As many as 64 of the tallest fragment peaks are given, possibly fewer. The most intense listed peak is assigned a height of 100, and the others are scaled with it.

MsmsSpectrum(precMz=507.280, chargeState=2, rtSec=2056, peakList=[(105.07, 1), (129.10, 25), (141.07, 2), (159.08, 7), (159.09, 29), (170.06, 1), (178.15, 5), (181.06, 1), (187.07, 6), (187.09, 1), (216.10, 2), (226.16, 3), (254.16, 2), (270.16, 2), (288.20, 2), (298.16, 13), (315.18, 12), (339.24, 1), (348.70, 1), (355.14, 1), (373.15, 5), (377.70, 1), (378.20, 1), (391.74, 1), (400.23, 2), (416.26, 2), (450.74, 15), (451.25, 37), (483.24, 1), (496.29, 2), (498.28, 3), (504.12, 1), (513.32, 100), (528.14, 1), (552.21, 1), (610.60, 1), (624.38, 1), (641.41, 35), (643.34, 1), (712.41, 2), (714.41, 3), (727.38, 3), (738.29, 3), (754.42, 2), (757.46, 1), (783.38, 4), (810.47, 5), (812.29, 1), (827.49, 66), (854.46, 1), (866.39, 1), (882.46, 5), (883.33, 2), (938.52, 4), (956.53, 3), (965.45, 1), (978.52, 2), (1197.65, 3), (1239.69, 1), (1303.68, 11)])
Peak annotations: 513.32 [y4], 827.49 [y6], 641.41 [y5], 159.09 [W immonium], 315.18 [int(WK)], 159.08 [a2], 187.07 [b2], 373.15 [b3], 882.46 [b7], 810.47 [y6-NH3], 938.52 [y7-H2O], 498.28 [parent-H2O^2], 226.16 [int(KP)], 956.53 [y7], 416.26 [y3], 496.29 [y4-NH3], 254.16 [int(PR)], 355.14 [b3-H2O], 854.46 [a7], 624.38 [y5-NH3], 377.70 [b6^2], 483.24 [b4-H2O]
Likeliest peptide: GEWKPRQI (very strong, 99%)
Modifications: none
Formula: C46H72N14O12
Calculated mass: 1012.5454 Da
Matched intensity: 65%
Bond coverage: 7 of 7
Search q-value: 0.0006
Protein: Calreticulin (CALR, P27797)
Position in protein: 273-280
Protein's organism: Homo sapiens
Neutral mass: 1012.545 Da
Order not shown by the fragments: none

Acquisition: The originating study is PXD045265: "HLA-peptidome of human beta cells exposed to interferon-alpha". Sample from Homo sapiens. The sample: strain: ECN90 beta-cell line; material: pancreatic beta cells; treatment: interferon-alpha; fraction: odd HPLC fractions pool. Digestion enzyme: none used. Mass spectrometer used: Q Exactive HF.